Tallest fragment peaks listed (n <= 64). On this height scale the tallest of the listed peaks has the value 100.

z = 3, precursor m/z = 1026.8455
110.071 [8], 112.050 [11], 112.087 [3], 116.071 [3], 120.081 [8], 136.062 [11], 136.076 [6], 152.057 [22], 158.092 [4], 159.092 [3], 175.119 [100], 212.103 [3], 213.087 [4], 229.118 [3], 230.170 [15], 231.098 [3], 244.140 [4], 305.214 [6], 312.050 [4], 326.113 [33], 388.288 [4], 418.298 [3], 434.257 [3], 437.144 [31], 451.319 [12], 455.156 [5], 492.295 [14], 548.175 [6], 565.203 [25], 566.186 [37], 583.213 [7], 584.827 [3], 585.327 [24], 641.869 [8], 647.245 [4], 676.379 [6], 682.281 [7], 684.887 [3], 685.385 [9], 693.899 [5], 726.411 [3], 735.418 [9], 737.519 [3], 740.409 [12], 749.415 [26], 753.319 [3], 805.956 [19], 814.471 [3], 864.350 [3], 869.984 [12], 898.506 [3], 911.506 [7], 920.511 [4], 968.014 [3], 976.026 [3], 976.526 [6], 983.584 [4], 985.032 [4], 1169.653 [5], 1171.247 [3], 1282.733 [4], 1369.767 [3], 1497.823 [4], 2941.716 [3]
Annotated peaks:
ion	m/z
y1	175.119
y2	326.113
y3	455.156
y4	583.213
y5	682.281
y6	753.319
b1	737.519
b3	983.584
b3++	492.295
b5	1169.653
b5++	585.327
b6	1282.733
b6++	641.869
b7	1369.767
b7++	685.385
b8	1497.823
b8++	749.415
b9++	805.956
b10++	869.984
b11++	920.511
b12++	985.032
y1-NH3	158.092
y3-H2O	437.144
y4-H2O	565.203
y4-NH3	566.186
y7-H2O	864.350
b7-H2O++	676.379
b8-H2O++	740.409
b11-H2O++	911.506
b12-H2O++	976.026
b12-NH3++	976.526
int TE-H2O	213.087
int DL	229.118
int TE	231.098
imm R-NH3	112.087
tag ion	305.214
Likeliest peptide: [TMTpro]-K[TMTpro]MDADLSQLQTEVEEAVQEC[Trioxidation]R
Match probability: 0.90
Modifications: a TMTpro tag on the N-terminus, a TMTpro tag on K1 and trioxidation on C20
Matched intensity: 73%
Protein match: Myosin-7 (MYH7, P12883)
Location: 1729-1749
Taxon: Homo sapiens
Neutral mass: 3077.515 Da

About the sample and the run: Source organism: Homo sapiens. Digestion was done with trypsin. MS/MS on Orbitrap Exploris 480, fragmentation by HCD.